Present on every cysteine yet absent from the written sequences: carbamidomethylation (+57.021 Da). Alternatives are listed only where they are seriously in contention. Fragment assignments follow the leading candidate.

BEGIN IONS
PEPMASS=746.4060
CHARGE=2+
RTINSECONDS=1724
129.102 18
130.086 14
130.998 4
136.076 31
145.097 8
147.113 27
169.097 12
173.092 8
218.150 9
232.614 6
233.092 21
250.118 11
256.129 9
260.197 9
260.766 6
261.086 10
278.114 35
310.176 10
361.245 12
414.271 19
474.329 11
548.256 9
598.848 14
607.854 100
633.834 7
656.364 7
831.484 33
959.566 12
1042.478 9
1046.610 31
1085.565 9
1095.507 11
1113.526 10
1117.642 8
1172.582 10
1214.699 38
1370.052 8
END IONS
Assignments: 147.113: y1; 260.197: y2; 361.245: y3; 474.329: y4; 831.484: y7; 1046.610: y9; 1117.642: y10; 1214.699: y11; 607.854: y11²⁺; 278.114: b2; 129.102: y1-H2O; 130.086: y1-NH3; 598.848: y11-H2O²⁺; 656.364: y12-NH3²⁺; 261.086: b2-NH3; 250.118: a2; 169.097: PA internal; 256.129: PAS internal; 136.076: Y immonium
Candidate: YNPASKN[Deamidated]EILTLK (0.95)
Modifications: deamidation on N7
Elemental formula: C67H110N16O22
Precursor mass error: -0.4 ppm
Protein: 6-phosphogluconolactonase (Fjoh_2451, A5FH49)
Location: 194-206
Neutral mass: 1490.797 Da
Residues the ladder does not order: Y1-N2, S5-K6, N7-I9

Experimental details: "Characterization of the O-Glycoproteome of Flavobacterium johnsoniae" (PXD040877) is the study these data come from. In terms of species, the sample is from Flavobacterium johnsoniae UW101. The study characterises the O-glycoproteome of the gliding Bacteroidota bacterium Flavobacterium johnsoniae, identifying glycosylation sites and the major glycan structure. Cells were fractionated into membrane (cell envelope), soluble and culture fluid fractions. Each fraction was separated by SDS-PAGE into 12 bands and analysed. Experimental condition: strain: UW101; extract: SDS-PAGE gel bands, trypsin digest. The peptides come from proteins digested with trypsin. Instrument of acquisition: Orbitrap Fusion Lumos.